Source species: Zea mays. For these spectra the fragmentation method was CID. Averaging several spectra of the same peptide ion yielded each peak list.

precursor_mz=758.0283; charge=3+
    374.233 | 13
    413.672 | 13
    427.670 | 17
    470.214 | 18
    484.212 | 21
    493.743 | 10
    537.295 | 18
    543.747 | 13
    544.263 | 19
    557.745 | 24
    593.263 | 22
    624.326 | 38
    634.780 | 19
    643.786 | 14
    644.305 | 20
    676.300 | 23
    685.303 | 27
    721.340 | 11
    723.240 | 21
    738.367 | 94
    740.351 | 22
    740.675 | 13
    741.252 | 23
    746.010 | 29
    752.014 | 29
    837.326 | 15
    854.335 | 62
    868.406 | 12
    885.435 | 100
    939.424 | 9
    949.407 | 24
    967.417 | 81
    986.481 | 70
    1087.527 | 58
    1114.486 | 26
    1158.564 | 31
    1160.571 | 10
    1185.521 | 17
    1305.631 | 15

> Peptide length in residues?
Peptide length = 20 residues.

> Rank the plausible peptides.
EEAC(cam)HNLLFATTFNSYGGLK
Match confidence: 99%
Close rivals: -

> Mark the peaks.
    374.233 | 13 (y(4))
    413.672 | 13 (?)
    427.670 | 17 (b(7) 2+)
    470.214 | 18 (?)
    484.212 | 21 (b(8) 2+)
    493.743 | 10 (y(9) 2+)
    537.295 | 18 (y(5))
    543.747 | 13 (?)
    544.263 | 19 (y(10) 2+)
    557.745 | 24 (b(9) 2+)
    593.263 | 22 (b(10) 2+)
    624.326 | 38 (y(6))
    634.780 | 19 (b(11)-H2O 2+)
    643.786 | 14 (b(11) 2+)
    644.305 | 20 (?)
    676.300 | 23 (?)
    685.303 | 27 (b(12)-H2O 2+)
    721.340 | 11 (y(7)-NH3)
    723.240 | 21 (b(6)-H2O)
    738.367 | 94 (y(7))
    740.351 | 22 (?)
    740.675 | 13 (?)
    741.252 | 23 (b(6))
    746.010 | 29 (?)
    752.014 | 29 (precursor-H2O 3+)
    837.326 | 15 (?)
    854.335 | 62 (b(7))
    868.406 | 12 (?)
    885.435 | 100 (y(8))
    939.424 | 9 (a(8))
    949.407 | 24 (b(8)-H2O)
    967.417 | 81 (b(8))
    986.481 | 70 (y(9))
    1087.527 | 58 (y(10))
    1114.486 | 26 (b(9))
    1158.564 | 31 (y(11))
    1160.571 | 10 (?)
    1185.521 | 17 (b(10))
    1305.631 | 15 (y(12))

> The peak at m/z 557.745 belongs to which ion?
m/z 557.745 is assigned as b(9) 2+, that is, the first 9 residues (EEACHNLLF), charge 2+.

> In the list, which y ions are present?
y4, y5, y6, y7, y8, y9, y10, y11 and y12.